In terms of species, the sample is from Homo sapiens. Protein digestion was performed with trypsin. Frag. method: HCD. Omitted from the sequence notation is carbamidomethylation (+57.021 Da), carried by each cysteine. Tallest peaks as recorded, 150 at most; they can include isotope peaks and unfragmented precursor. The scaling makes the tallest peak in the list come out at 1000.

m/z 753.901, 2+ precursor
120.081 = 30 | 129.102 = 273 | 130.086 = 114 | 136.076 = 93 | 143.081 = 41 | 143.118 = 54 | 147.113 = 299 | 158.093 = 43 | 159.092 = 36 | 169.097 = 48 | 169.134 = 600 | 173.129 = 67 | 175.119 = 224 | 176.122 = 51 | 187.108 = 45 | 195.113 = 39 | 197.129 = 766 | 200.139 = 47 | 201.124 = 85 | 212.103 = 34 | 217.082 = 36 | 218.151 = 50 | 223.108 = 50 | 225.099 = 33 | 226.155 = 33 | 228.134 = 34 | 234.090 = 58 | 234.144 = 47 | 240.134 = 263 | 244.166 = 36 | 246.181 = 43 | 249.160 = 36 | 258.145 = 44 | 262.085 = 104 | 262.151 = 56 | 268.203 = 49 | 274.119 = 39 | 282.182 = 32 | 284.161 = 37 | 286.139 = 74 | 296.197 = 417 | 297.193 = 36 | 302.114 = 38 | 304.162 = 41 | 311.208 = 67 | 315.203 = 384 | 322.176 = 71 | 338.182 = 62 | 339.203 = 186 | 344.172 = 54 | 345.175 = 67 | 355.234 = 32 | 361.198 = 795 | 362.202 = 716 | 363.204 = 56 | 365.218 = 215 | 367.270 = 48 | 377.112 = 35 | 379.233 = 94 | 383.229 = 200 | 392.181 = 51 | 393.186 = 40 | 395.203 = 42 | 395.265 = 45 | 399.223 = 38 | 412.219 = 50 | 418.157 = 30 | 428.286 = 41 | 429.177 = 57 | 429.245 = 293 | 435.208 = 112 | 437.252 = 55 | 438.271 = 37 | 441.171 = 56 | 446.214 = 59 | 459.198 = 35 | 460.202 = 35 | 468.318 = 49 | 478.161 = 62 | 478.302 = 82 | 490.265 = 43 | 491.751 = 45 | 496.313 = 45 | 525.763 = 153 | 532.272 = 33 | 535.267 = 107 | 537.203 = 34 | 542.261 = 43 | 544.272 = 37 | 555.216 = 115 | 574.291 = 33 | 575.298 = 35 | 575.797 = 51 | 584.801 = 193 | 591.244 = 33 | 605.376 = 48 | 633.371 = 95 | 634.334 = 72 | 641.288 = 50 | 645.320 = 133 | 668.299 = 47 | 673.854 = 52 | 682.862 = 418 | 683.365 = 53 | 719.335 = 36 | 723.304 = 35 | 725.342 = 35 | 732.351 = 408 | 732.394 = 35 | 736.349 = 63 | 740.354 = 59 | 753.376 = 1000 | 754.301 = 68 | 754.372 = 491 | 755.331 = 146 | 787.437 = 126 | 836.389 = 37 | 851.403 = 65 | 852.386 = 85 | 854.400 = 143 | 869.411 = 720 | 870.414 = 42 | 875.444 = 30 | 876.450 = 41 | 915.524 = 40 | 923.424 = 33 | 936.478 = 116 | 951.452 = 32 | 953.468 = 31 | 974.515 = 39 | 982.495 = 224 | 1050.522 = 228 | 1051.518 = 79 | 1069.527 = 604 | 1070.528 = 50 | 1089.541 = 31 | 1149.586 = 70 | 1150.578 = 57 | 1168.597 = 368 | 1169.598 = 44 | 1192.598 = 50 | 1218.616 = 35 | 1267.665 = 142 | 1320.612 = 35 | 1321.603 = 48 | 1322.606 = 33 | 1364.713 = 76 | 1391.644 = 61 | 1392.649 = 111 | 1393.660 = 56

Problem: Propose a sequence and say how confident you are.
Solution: (carb)-VPVVSLHSTDNPAK (0.99)

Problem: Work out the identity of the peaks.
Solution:
y1-18	129.102
y1-17	130.086
b1	143.081
y1	147.113
internal PA	169.097
internal PV-28	169.134
internal VS	187.108
internal PV	197.129
y2-18	200.139
y2-17	201.124
internal NP	212.103
internal TD	217.082
y2	218.151
internal HS	225.099
b2	240.134
internal PVV	296.197
y3-18	297.193
a3	311.208
y3	315.203
internal SLH	338.182
b3	339.203
internal PVVS	383.229
y4-17	412.219
internal STDN	418.157
y4	429.245
y8^2+	435.208
internal VSLH	437.252
b4	438.271
internal HSTD	441.171
y9^2+	491.751
internal PVVSL	496.313
y10^2+	535.267
y5	544.272
y11-18^2+	575.797
y11^2+	584.801
internal PVVSLH	633.371
y12^2+	634.334
y6	645.320
y13-18^2+	673.854
y13^2+	682.862
y13^2+ M+1	683.365
y7	732.351
y8-18	851.403
y8-17	852.386
y8	869.411
y8 M+1	870.414
y9	982.495
y10	1069.527
y10 M+1	1070.528
y11	1168.597
y11 M+1	1169.598
b11	1192.598
y12	1267.665
y13	1364.713

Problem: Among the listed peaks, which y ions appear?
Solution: y1, y2, y3, y4, y5, y6, y7, y8, y9, y10, y11, y12 and y13.

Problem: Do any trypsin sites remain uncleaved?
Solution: Count: 0.

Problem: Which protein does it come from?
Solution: Inactive dipeptidyl peptidase 10 (DPP10, Q8N608), residues 498 to 511.

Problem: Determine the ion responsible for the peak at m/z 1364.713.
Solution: The peak at m/z 1364.713 belongs to y13, i.e. the last 13 residues (PVVSLHSTDNPAK), charge 1+.